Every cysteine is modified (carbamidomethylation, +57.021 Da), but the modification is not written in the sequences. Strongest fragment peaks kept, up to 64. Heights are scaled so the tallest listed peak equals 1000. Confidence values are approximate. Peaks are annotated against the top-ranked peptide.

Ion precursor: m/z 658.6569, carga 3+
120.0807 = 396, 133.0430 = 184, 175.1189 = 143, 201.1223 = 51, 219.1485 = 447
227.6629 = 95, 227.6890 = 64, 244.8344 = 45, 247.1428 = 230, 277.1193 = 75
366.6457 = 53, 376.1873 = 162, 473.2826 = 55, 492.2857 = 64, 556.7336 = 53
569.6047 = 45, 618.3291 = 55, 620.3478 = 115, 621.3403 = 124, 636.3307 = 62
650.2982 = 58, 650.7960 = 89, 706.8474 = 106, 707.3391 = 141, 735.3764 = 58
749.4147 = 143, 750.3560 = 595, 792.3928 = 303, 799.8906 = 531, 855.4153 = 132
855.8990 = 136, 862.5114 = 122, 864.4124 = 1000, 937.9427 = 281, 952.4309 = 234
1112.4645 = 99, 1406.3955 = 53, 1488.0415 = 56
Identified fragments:
m/z 120.0807: Imm-F
m/z 792.3928: y7
m/z 952.4309: y8
m/z 133.0430: Imm-C(cam)
m/z 175.1189: y1
m/z 749.4147: b8
m/z 862.5114: b9
m/z 620.3478: y5
m/z 1112.4645: y9
m/z 636.3307: b7
m/z 735.3764: y6
m/z 618.3291: b7-H2O
m/z 473.2826: y4
m/z 556.7336: y9 2+
What it could be:
- GPGPVDLLLCCGDFQAVR (0.99)
Formula: C85H136N24O26S2
Mass error: -0.5 ppm
Intensity explained: 30%
From protein: Lariat debranching enzyme (DBR1, Q9UK59)
Taxon: Homo sapiens
Order not fixed by the main ion series: G1-L7, Q15-V17

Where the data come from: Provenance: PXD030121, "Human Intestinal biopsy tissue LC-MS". Material from Homo sapiens was analysed. Conditions of this sample: material: colon biopsy tissue; clinical group: severe ulcerative colitis; treatment: none (no infliximab history). The digest was prepared with trypsin. Tandem mass spectra were obtained on Orbitrap Exploris 480 by means of HCD fragmentation.